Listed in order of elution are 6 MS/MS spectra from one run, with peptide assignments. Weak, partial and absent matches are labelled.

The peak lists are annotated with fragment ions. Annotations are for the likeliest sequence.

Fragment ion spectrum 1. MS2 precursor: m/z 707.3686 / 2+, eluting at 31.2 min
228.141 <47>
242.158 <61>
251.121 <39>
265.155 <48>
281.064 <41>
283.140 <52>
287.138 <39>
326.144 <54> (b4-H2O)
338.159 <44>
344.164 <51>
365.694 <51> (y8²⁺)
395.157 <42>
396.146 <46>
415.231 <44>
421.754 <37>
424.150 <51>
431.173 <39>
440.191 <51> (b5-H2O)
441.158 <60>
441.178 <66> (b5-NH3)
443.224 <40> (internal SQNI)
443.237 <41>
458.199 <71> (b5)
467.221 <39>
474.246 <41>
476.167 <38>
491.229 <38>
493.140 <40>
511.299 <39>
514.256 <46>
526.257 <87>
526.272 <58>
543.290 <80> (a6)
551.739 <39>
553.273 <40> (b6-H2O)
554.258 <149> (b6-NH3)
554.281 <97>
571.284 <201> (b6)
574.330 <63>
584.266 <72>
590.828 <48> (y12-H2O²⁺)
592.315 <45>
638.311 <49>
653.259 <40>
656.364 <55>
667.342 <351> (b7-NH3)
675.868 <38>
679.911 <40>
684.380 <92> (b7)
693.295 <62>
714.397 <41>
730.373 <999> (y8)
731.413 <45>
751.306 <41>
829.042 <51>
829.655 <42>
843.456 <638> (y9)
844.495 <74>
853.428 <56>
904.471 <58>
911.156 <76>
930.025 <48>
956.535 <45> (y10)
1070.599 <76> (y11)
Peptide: GASQNIIPAS(fo)TGAAK
Assignment confidence: doubtful, 25%
Close rivals: GASQNIIPAST(fo)GAAK [doubtful, 10%]
These differ only in where the modification sits.

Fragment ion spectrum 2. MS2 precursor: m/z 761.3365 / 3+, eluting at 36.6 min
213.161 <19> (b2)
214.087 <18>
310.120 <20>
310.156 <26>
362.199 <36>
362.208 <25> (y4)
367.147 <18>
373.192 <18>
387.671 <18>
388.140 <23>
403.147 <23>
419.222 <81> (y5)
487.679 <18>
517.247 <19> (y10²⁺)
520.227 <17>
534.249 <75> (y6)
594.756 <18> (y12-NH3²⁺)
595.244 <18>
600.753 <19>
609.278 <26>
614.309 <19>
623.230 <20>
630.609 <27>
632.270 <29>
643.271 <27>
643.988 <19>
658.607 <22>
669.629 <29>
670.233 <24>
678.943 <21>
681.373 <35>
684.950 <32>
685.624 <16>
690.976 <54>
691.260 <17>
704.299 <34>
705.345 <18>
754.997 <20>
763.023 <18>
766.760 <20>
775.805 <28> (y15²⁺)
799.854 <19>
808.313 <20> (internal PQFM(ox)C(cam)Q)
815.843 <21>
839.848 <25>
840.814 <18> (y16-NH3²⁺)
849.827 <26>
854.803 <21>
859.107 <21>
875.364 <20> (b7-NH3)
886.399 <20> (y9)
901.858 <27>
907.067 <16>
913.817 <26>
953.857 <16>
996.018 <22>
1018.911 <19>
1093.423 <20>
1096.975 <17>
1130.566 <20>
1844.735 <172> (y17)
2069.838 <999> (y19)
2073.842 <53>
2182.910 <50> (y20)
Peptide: VIPQFM(ox)C(cam)QGGDFTNHN(deam)GTGGK
Assignment confidence: leaning, 80%
Close rivals: VIP(ox)QFMC(cam)QGGDFTNHN(deam)GTGGK [doubtful, 5%]
These differ only in where the modification sits.

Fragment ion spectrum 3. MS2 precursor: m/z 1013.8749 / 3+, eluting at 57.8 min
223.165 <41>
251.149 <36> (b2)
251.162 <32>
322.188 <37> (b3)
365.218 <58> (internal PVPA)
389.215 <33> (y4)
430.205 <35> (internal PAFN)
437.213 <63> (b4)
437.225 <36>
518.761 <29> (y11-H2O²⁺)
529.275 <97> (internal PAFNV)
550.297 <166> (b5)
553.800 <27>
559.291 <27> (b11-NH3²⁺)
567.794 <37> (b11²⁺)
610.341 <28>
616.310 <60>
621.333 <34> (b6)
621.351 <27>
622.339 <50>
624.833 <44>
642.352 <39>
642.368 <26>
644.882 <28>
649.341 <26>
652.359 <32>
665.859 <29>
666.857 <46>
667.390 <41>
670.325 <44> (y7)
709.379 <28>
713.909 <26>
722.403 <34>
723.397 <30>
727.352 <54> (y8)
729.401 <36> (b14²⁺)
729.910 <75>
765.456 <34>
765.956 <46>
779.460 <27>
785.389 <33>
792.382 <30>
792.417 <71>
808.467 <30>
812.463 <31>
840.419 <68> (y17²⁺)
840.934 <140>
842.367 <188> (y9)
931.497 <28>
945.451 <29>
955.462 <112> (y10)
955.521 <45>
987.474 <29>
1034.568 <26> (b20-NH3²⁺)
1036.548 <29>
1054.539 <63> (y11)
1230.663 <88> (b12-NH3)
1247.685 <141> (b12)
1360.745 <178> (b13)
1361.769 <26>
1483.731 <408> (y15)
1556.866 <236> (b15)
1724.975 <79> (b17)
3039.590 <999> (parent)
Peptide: HIADLAGNKDVILPVPAFNVIN(deam)GGSHAGNK
Assignment confidence: confident, 99%

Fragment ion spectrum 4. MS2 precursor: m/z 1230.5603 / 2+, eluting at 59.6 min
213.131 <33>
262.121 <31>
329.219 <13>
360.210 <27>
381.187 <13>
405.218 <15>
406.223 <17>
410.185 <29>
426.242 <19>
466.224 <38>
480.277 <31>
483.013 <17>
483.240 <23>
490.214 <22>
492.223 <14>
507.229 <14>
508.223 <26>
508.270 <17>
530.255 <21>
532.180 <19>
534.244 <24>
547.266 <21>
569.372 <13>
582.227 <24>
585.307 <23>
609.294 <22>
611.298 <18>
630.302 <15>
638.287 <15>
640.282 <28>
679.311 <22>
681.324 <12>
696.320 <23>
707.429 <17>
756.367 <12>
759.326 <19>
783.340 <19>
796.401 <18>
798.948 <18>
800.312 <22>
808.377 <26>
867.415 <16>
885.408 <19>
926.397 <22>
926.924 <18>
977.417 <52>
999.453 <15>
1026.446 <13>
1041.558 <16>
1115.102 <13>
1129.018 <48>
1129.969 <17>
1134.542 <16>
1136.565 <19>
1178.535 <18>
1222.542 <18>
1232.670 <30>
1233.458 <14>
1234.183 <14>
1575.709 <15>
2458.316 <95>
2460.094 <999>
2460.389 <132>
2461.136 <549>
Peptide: none found

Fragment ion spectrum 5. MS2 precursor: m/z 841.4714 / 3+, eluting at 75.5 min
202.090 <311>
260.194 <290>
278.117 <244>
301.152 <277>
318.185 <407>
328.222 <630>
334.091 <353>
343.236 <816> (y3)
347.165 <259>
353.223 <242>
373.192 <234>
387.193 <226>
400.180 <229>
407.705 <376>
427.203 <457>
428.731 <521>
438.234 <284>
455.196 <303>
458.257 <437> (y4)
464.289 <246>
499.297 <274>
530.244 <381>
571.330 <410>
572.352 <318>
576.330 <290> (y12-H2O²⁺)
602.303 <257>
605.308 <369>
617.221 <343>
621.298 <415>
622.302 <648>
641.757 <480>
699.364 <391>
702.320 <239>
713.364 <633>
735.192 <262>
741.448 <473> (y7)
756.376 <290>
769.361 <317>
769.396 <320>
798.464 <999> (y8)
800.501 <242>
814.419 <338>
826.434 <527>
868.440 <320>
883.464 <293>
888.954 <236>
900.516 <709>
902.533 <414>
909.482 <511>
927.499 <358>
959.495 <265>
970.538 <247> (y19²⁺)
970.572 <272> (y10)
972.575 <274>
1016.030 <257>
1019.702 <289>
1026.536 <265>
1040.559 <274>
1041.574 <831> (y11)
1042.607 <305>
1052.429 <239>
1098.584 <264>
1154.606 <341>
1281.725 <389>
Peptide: LLNPGSC(cam)LALLEAQAATGGIIDPVK via the M+1 peak
Assignment confidence: leaning, 65%

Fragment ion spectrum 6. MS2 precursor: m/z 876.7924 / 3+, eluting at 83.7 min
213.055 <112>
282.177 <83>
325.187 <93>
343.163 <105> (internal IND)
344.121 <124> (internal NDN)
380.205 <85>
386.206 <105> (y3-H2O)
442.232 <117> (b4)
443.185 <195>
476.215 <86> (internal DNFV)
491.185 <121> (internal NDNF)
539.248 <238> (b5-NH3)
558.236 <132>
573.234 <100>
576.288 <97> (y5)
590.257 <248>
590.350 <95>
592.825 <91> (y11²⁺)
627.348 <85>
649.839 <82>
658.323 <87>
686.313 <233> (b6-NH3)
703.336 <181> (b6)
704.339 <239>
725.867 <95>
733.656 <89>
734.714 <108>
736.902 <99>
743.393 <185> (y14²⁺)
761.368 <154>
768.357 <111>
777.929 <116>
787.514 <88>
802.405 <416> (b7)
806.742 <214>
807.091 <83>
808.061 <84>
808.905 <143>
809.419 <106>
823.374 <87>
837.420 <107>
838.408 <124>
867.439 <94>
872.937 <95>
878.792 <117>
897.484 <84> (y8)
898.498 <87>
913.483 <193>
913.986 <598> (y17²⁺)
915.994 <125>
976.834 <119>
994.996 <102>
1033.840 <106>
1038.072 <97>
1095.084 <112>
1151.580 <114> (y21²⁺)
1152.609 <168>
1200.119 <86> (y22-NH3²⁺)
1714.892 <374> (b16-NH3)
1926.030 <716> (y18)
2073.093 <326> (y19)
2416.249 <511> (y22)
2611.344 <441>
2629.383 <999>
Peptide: VINDNFVIVEGLMSTVHAITATQK(fo)
Assignment confidence: doubtful, 20%
Close rivals: VINDNFVIVEGLMSTVHAITAT(fo)QK [doubtful, 10%]; VINDNFVIVEGLMSTVHAIT(fo)ATQK [doubtful, 5%]
These differ only in where the modification sits.

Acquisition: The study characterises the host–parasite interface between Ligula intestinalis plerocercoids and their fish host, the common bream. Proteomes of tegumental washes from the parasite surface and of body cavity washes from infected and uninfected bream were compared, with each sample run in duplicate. Washes in PBS with protease inhibitors; SDS lysis, TCEP reduction, chloroacetamide alkylation, S-Trap trypsin digestion; nano-LC on Aurora C18 column, 70-min gradient; timsTOF Pro positive-mode DDA-PASEF. Experimental condition: extract: PBS wash with protease inhibitors. Enzyme: trypsin. The mass spectrometer was timsTOF Pro.